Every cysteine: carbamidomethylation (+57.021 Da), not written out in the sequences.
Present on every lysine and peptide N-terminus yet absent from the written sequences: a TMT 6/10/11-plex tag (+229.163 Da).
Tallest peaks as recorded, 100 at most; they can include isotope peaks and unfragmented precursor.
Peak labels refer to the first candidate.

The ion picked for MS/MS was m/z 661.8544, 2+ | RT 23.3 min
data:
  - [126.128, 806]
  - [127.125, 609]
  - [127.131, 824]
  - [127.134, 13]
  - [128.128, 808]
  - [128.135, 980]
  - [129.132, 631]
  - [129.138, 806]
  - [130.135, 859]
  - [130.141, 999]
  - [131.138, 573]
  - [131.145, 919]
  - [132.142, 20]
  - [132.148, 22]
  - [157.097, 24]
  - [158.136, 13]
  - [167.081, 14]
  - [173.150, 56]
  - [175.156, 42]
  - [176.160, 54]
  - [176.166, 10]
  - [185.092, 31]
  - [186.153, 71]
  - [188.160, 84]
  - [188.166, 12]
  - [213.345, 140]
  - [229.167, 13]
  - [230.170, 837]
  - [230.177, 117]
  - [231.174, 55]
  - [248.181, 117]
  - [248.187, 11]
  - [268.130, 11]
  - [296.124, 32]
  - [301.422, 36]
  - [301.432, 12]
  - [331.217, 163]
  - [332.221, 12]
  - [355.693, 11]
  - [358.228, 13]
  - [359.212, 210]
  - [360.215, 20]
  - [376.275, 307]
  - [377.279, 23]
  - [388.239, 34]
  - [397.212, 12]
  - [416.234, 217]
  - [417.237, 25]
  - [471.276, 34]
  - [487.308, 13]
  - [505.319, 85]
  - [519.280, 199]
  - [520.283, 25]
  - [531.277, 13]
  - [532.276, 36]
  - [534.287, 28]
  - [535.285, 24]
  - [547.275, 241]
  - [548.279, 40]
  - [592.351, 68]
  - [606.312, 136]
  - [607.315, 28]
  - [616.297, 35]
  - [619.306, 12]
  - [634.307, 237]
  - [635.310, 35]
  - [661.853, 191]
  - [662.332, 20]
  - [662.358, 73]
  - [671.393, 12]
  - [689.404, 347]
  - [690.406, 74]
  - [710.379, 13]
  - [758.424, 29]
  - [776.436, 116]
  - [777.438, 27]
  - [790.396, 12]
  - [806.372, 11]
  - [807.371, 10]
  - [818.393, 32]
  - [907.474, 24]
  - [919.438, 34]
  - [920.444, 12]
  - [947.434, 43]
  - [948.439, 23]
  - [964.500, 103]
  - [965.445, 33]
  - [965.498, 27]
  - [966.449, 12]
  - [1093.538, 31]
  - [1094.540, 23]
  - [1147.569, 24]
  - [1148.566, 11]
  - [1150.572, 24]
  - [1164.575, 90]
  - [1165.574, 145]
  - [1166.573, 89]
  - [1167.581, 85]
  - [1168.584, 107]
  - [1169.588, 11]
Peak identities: y1 at 376.275, y2 at 505.319, y3 at 592.351, y4 at 689.404, y5 at 776.436, y6 at 907.474, y7 at 964.500, b1 at 359.212, b2 at 416.234, b3 at 547.275, b4 at 634.307, b6 at 818.393, b7 at 947.434, y2-H2O at 487.308, y4-H2O at 671.393, y5-H2O at 758.424, b4-H2O at 616.297, a1 at 331.217, a2 at 388.239, a3 at 519.280, a4 at 606.312, a6 at 790.396, a7 at 919.438, parent 2+ at 661.853, int(SP-CO) at 157.097, int(SP-H2O) at 167.081, int(SP) at 185.092, intact tag at 230.170, reporter at 126.128, reporter at 127.125, reporter at 127.131, reporter at 127.134, reporter at 128.128, reporter at 128.135, reporter at 129.132, reporter at 129.138, reporter at 130.135, reporter at 130.141, reporter at 131.138, reporter at 131.145, reporter isotope at 132.142, reporter isotope at 132.148, intact tag isotope at 231.174, a1 isotope at 332.221, b1 isotope at 360.215, y1 isotope at 377.279, b2 isotope at 417.237, a3 isotope at 520.283, b3 isotope at 548.279, a4 isotope at 607.315, b4 isotope at 635.310, parent 2+ isotope at 662.358, y4 isotope at 690.406, y5 isotope at 777.438, a7 isotope at 920.444, b7 isotope at 948.439, y7 isotope at 965.498
Call: EGMSPSEK [99%]
Theoretical neutral mass: 1321.6953 Da
Error: -0.8 ppm
Matched intensity: 88%
Bond coverage: 7 of 7
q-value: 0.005
Protein: Traf2 and NCK-interacting protein kinase (Tnik, P83510)
Location: 494-501
Organism: Mus musculus
Measured neutral mass: 1321.694 Da
Order taken from the database: none

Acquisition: Species sampled: Mus musculus. Sample details: run type: fraction series; material: hippocampus; time: 12 months of age; extract: RIPA-insoluble fraction (8 M urea, 2% SDS); tmt mix: wild type and N40K transgenic; fraction: 30. The proteins were cleaved with trypsin. The mass spectrometer used was Q Exactive HF, with HCD as the fragmentation method.